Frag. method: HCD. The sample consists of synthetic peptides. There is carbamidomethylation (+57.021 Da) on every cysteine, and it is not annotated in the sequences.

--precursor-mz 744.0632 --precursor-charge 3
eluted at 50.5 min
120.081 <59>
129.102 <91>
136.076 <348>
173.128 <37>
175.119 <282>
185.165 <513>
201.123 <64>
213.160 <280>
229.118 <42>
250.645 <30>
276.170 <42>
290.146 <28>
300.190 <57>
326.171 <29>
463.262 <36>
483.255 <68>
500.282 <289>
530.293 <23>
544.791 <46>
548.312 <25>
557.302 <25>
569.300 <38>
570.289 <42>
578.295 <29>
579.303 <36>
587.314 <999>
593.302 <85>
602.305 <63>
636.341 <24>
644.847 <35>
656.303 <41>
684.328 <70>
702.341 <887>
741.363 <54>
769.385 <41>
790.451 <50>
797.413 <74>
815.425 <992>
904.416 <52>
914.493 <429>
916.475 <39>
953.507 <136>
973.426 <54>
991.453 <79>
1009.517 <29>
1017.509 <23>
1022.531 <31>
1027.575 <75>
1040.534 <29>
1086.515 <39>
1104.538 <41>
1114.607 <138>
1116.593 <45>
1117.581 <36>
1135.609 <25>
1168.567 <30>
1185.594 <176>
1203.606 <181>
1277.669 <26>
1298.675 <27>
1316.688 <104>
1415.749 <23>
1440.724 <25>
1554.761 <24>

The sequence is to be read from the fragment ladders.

The neutral mass calculated from the precursor m/z 744.0632 and charge 3+ is 2229.168 Da.

Take water plus a proton (19.018) as the start and read the y series from the C-terminus:
y1 175.119: +156.101 = R
y2 290.146: +115.027 = D
y4 500.282: +210.136 = a mass that would fit L/I + P
y5 587.314: +87.032 = S
y6 702.341: +115.027 = D
y7 815.425: +113.084 = L/I
y8 914.493: +99.068 = V
y9 1027.575: +113.082 = L/I
y10 1114.607: +87.032 = S
y11 1277.669: +163.062 = Y
y12 1440.724: +163.055 = Y
y13 1554.761: +114.037 = N
Between the last y ion and the whole peptide (MH+): 675.41 = a stretch that the mass alone does not identify

b series, read from the N-terminus, beginning at a proton (1.007):
b2 213.160: +212.153 = a mass that would fit L/I + V
b3 300.190: +87.030 = S
b5 548.312: +248.122 = a mass that would fit F + T
b7 790.451: +242.139 = a mass that would fit E + L/I, or K + N
b8 953.507: +163.056 = Y
b10 1203.606: +250.099 = a mass that would fit S + Y
b11 1316.688: +113.082 = L/I
b12 1415.749: +99.061 = V

From b 548.312, y 1554.761 and the neutral mass: 128.11 = K

From these steps alone: [212.153 Da]S[248.122 Da]KNYYSLVLDS[210.136 Da]DR. I and L are not distinguished.

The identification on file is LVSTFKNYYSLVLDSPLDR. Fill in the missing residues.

The gap of 212.153 is LV, calculated 212.152.
The gap of 248.122 is TF, calculated 248.116.
The gap of 210.136 is PL, calculated 210.137.
Peptide mass: 2229.168 Da (calculated).

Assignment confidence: confident
Annotated peaks: 120.081 imm F; 136.076 imm Y; 173.128 int SL-28; 175.119 y1; 185.165 a2; 201.123 int SL; 213.160 b2; 229.118 int LD; 250.645 y4^2; 276.170 int FK; 290.146 y2; 300.190 b3; 326.171 int PLD; 483.255 y4-17; 500.282 y4; 530.293 b5-18; 548.312 b5; 569.300 y5-18; 570.289 y5-17; 587.314 y5; 593.302 b10-18^2; 602.305 b10^2; 684.328 y6-18; 702.341 y6; 769.385 y13-17^2; 790.451 b7; 797.413 y7-18; 815.425 y7; 914.493 y8; 953.507 b8; 1009.517 y17^2; 1027.575 y9; 1114.607 y10; 1185.594 b10-18; 1203.606 b10; 1277.669 y11; 1298.675 b11-18; 1316.688 b11; 1415.749 b12; 1440.724 y12; 1554.761 y13